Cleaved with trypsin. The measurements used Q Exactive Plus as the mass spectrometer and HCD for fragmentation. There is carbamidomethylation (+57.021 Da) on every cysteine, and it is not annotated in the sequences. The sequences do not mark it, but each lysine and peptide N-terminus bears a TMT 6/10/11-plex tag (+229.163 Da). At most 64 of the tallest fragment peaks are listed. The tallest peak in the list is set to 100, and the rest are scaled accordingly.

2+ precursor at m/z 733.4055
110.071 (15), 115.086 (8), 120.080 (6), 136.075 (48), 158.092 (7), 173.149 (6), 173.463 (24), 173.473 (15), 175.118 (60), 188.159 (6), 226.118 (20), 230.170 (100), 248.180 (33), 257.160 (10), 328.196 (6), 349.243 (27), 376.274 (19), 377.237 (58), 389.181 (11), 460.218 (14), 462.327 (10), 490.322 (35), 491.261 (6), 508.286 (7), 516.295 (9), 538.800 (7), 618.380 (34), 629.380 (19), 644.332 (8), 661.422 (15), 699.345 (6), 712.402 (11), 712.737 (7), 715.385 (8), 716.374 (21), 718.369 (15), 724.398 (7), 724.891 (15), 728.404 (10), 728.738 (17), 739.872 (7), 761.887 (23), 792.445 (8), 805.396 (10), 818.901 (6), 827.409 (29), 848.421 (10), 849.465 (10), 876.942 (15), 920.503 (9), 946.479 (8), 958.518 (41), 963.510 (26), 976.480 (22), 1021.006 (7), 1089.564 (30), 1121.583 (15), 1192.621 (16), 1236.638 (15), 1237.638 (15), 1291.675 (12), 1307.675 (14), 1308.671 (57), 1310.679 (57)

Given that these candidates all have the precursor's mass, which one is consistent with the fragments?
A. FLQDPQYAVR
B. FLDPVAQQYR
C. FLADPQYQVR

A

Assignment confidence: 99%
Labelled peaks: imm F 120.080, imm Y 136.075, y1-NH3+ 158.092, y1+ 175.118, int PQ 226.118, intact tag 230.170, y2-NH3+ 257.160, y3-NH3+ 328.196, a1+ 349.243, b1+ 377.237, int PQY 389.181, int PQYA 460.218, a2+ 462.327, b2+ 490.322, y4-NH3+ 491.261, y4+ 508.286, b3+ 618.380, b4-NH3+ 716.374, prec-H2O++ 724.398, prec-NH3++ 724.891, y7+ 848.421, b6+ 958.518, y8+ 976.480, y9+ 1089.564, b7+ 1121.583, b8+ 1192.621, b9+ 1291.675